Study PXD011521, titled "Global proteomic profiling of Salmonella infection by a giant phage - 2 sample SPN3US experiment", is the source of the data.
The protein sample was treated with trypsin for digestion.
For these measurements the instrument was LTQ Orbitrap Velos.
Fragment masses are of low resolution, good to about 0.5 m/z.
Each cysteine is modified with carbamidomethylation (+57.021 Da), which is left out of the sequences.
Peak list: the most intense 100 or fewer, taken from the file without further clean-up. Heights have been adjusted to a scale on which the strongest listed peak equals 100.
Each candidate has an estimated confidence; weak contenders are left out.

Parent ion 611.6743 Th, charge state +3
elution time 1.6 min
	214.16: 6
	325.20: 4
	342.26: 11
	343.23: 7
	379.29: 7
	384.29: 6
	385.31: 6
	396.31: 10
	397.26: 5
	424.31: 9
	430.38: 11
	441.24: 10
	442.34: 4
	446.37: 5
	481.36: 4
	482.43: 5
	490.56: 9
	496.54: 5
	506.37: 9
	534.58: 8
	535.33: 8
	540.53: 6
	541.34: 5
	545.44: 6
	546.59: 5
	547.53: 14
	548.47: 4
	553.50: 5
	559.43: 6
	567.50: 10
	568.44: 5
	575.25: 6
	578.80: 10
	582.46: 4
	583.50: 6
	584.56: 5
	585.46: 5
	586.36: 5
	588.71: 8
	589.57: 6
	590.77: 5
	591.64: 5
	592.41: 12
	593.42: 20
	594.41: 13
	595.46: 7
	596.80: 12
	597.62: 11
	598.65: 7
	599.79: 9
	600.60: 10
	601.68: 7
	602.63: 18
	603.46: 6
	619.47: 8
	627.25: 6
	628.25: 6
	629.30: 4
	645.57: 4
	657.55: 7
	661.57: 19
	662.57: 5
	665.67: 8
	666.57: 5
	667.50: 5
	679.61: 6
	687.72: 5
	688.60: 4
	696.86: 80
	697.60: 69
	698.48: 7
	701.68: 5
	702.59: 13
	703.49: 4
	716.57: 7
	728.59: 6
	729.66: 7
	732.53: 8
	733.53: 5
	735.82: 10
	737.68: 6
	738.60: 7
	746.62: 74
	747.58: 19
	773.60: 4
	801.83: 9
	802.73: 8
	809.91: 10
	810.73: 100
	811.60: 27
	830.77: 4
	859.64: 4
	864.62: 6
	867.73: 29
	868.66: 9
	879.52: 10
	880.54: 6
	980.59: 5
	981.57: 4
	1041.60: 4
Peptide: VNQVAEVLQ[Deamidated]LAHLLER [95%]
Calculated monoisotopic mass: 1832.0156 Da; Mass error: -7.9 ppm; Bond coverage: 9 of 15; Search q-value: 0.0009; Measured neutral mass: 1832.001 Da
Annotation:
* 667.50 = y5
* 980.59 = y8
* 547.53 = y9++
* 596.80 = y10++
* 661.57 = y11++
* 696.86 = y12++
* 746.62 = y13++
* 810.73 = y14++
* 867.73 = y15++
* 578.80 = y15+++
* 214.16 = b2
* 342.26 = b3
* 441.24 = b4
* 424.31 = b4-NH3
* 981.57 = y8 M+1